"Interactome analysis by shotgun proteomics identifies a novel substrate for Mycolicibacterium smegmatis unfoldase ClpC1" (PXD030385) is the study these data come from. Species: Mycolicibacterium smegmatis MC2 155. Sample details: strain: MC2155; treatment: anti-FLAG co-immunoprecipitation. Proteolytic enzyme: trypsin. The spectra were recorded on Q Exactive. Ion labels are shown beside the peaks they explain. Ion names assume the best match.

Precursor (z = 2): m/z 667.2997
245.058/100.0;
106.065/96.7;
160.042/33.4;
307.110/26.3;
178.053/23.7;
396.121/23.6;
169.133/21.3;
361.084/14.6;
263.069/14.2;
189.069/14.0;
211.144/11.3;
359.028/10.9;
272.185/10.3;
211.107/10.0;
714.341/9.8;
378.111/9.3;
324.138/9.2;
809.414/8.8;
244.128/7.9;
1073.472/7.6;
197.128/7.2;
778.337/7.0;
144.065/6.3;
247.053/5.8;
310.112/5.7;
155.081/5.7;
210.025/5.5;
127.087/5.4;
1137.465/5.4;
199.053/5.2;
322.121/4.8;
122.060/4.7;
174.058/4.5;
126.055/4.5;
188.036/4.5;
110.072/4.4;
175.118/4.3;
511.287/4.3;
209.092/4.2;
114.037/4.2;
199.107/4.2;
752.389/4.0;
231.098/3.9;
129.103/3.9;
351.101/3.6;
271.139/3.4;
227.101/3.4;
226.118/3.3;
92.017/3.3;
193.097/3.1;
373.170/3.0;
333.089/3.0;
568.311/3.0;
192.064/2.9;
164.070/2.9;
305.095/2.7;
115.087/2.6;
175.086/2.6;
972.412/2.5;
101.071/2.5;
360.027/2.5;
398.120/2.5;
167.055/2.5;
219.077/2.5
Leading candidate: unidentified
Precursor neutral mass: 1332.585 Da